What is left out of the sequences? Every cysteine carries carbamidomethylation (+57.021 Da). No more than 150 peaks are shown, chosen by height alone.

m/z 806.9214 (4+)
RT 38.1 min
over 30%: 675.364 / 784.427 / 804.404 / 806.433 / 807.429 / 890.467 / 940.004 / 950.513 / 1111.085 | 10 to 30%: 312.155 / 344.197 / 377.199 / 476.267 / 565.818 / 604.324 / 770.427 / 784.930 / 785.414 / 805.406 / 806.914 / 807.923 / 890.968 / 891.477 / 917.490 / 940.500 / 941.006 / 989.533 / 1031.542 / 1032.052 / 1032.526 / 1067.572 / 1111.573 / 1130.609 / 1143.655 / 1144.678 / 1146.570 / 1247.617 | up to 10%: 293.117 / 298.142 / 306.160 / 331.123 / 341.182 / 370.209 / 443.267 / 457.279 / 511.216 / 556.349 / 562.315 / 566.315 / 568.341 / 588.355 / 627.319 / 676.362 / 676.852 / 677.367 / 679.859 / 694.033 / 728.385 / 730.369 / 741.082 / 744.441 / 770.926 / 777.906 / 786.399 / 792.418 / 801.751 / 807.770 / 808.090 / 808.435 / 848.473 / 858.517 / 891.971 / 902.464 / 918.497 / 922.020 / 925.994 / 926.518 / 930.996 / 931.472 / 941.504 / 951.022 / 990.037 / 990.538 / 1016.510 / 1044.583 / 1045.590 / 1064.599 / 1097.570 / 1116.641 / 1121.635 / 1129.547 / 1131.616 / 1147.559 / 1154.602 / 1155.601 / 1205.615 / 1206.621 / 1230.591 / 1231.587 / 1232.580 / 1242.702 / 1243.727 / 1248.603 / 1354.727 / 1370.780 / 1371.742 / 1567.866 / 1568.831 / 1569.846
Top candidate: VPFVLTGSIRDDGPLPDVVTDNLEAQVAMR, very high, 99%
Modified residues: none | Elemental formula: C141H230N38O46S | Precursor error: +0.6 ppm | Intensity explained: 45% | Backbone bonds with an ion: 16 of 29 | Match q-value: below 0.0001 | Taxon: Myxococcus xanthus | Observed mass: 3223.656 Da
Fragment ions: 804.40 -> y7 | 675.36 -> y6 | 784.43 -> b15++ | 890.47 -> b17++ | 940.00 -> b18++ | 890.97 -> b17++ M+1 | 940.50 -> b18++ M+1 | 784.93 -> b15++ M+1 | 891.48 -> b17++ M+2 | 1247.62 -> y11 | 805.41 -> y7 M+1 | 989.53 -> b19++ | 604.32 -> y5 | 476.27 -> y4 | 377.20 -> y3 | 1031.54 -> y9 | 1146.57 -> y10 | 941.01 -> b18++ M+2 | 917.49 -> y8 | 312.16 -> int. PDV | 344.20 -> b3 | 990.04 -> b19++ M+1 | 676.36 -> y6 M+1 | 1567.87 -> b15 | 306.16 -> y2 | 891.97 -> b17++ M+3 | 990.54 -> b19++ M+2 | 443.27 -> b4 | 331.12 -> int. TDN | 941.50 -> b18++ M+3 | 1154.60 -> b22++ | 786.40 -> y7-H2O | 1129.55 -> y10-NH3 | 1097.57 -> b21++ | 1230.59 -> y11-NH3 | 1147.56 -> y21-NH3++ | 931.00 -> b18-H2O++ | 677.37 -> y6 M+2 | 556.35 -> b5 | 1232.58 -> y11-NH3 M+2 | 1231.59 -> y11-NH3 M+1 | 918.50 -> y8 M+1 | 457.28 -> int. PFVL
Probable co-eluting peptide: LQQVVWNLLSNAVK, 2+, precursor 806.46. Ions: 370.21 -> b3 | 1044.58 -> y9 | 1143.66 -> y10 | 1370.78 -> y12

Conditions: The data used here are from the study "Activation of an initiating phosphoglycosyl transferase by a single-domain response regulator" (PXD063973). Taxon: Myxococcus xanthus DK 1622. Sample conditions: strain: DK1622 background; material: cells. Peptides were generated by digestion with trypsin. MS instrument: Orbitrap Exploris 480 | fragmentation: HCD.